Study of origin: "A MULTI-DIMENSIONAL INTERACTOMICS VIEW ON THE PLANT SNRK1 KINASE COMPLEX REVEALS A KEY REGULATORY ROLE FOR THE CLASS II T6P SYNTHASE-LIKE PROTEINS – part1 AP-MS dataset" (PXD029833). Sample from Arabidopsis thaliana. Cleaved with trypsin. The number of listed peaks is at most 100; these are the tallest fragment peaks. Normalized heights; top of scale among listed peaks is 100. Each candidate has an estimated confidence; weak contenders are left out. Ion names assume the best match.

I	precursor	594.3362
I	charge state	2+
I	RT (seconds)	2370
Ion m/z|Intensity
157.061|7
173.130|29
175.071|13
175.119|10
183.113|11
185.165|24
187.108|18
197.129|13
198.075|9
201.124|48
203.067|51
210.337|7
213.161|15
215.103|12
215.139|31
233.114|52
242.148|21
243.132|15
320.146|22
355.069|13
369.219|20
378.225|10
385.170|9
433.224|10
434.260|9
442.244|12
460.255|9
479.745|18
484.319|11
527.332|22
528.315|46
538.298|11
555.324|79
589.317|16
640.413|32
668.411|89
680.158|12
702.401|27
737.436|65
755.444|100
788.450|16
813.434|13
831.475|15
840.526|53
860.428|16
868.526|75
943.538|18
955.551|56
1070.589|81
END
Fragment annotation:
y(2) 233.11
y(3) 320.15
y(4) 433.22
b(4) 442.24
b(5) 555.32
b(6) 668.41
b(7) 755.44
b(7) 2+ 378.23
b(8) 868.53
b(9) 955.55
b(10) 1070.59
y(2)-H2O 215.10
b(5)-NH3 538.30
b(7)-H2O 737.44
b(7)-H2O 2+ 369.22
a(5) 527.33
a(6) 640.41
a(8) 840.53
internal-IS-CO 173.13
internal-SD-CO 175.07
internal-IS-H2O 183.11
internal-IS 201.12
internal-SD 203.07
Possible sequences:
1. RVEGIISLSDV (prob. 99%)
Molecular formula: C51H90N14O18
Precursor error: +1.8 ppm
Matched intensity: 70%
Bonds covered: 7 of 10
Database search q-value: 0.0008
Precursor neutral mass: 1186.658 Da
Peptide ends: one end was not made by the enzyme
Residues the ladder does not order: R1-G4